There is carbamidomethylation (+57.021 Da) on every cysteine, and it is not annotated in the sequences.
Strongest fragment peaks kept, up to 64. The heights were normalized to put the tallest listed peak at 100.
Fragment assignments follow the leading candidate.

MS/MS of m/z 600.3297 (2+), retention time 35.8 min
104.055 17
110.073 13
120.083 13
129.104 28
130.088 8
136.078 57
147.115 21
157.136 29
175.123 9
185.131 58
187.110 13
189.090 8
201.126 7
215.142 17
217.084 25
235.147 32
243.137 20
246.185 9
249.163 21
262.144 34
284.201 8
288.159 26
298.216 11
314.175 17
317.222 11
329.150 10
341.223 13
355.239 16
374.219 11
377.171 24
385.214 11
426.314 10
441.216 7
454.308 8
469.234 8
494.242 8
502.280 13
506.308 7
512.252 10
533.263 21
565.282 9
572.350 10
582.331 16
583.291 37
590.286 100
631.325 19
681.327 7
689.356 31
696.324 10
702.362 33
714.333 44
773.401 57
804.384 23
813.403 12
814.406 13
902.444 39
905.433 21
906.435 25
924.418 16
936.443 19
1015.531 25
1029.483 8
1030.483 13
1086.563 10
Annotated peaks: 175.123 = y1 +R, 374.219 = y3 +AQ, 502.280 = y4 +Q, 631.325 = y5 +E, 702.362 = y6 +A, 773.401 = y7 +A, 902.444 = y8 +E, 1015.531 = y9 +L, 1086.563 = y10 +A, 185.131 = b2 +IA, 298.216 = b3 +L, 157.136 = a2, 314.175 = internal ALE, 329.150 = internal AEQ, 385.214 = internal ALEA
Proposed peptide: IALEAAEQAQR (0.99)
Molecular formula: C50H86N16O18
Monoisotopic mass: 1198.6306 Da
Mass error: +11.9 ppm
Intensity explained: 27%
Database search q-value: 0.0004
Protein: Ribosomal RNA small subunit methyltransferase E (RAK27_05045, A0AAW9JQZ2)

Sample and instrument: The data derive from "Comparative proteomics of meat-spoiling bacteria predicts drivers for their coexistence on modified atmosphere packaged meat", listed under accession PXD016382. The sample was digested using trypsin. Recorded with HCD fragmentation (instrument: Q Exactive HF-X).